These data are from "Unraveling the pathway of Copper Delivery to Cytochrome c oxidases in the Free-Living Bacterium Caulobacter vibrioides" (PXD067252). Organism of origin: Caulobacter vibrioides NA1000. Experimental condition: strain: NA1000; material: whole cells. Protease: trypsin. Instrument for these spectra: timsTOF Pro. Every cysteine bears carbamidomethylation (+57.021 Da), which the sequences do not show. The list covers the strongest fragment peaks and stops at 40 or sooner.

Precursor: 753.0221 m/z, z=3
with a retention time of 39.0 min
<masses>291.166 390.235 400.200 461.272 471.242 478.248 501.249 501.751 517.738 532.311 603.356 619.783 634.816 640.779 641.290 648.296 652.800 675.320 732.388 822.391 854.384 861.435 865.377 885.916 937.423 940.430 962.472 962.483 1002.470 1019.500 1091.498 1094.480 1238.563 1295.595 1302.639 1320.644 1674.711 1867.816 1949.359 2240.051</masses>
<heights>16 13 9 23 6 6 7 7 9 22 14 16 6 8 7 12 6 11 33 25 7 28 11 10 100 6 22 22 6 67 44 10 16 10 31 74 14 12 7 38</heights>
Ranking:
1. VHYAGFFDPGFGTEEAAAVGSK (near certain, 99%)
Calculated mass: 2256.0487 Da
Mass error: -1.9 ppm
Cleavages seen: 16 of 21
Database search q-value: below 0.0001
Taxon: Caulobacter vibrioides
Residues whose order the peaks leave open: V1-Y3, G5-F6, G20-K22
Matched peaks: 291.17 y3, 390.24 y4, 400.20 b3, 461.27 y5, 471.24 b4, 501.25 y11-H2O(2+), 501.75 y11-H2O(2+) isotope, 517.74 b9(2+), 532.31 y6, 603.36 y7, 619.78 b11(2+), 648.30 b12(2+), 675.32 b6, 732.39 y8, 822.39 b7, 854.38 b16-H2O(2+), 861.44 y9, 937.42 b8, 962.48 y10, 1002.47 y11-NH3, 1019.50 y11, 1091.50 b10, 1238.56 b11, 1295.60 b12, 1302.64 y14-H2O, 1320.64 y14, 1867.82 b18